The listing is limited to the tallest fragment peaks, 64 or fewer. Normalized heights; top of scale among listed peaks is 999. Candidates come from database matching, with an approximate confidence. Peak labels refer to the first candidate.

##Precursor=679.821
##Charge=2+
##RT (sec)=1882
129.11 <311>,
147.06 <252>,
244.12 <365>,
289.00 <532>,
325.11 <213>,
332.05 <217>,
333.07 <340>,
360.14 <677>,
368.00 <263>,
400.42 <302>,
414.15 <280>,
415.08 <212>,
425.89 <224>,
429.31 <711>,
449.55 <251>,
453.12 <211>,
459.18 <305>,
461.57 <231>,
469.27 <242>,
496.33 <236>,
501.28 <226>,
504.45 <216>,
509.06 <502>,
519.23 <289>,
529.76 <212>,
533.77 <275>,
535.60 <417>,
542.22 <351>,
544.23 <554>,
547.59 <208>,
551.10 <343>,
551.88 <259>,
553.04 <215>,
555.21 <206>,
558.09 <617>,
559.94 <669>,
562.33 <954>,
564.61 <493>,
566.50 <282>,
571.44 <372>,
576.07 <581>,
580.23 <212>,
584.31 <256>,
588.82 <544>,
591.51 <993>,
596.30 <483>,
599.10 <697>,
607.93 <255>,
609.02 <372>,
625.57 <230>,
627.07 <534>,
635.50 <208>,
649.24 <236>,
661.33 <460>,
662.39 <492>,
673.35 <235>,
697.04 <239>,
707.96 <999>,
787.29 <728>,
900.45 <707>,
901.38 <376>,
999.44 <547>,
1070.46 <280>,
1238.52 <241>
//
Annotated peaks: 429.31 -> y4, 544.23 -> y5, 673.35 -> y6, 787.29 -> y7, 900.45 -> y8, 999.44 -> y9, 1070.46 -> y10, 289.00 -> b2, 360.14 -> b3, 459.18 -> b4, 129.11 -> y1-H2O, 555.21 -> b5-NH3, 147.06 -> y1 or a1, 332.05 -> a3 or y3, 901.38 -> y8 isotope
Match: C(+71.04)NAVINEDPNAK
Certainty: 70%
Neutral mass: 1357.627 Da

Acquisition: Source species: Homo sapiens. Conditions of this sample: strain: HEK293T; material: cells; treatment: biotin; extract: streptavidin pull-down of biotinylated proteins. The protein sample was treated with trypsin for digestion. Acquisition details: instrument Orbitrap Fusion, fragmentation HCD. Fragment tolerance: 0.5 m/z.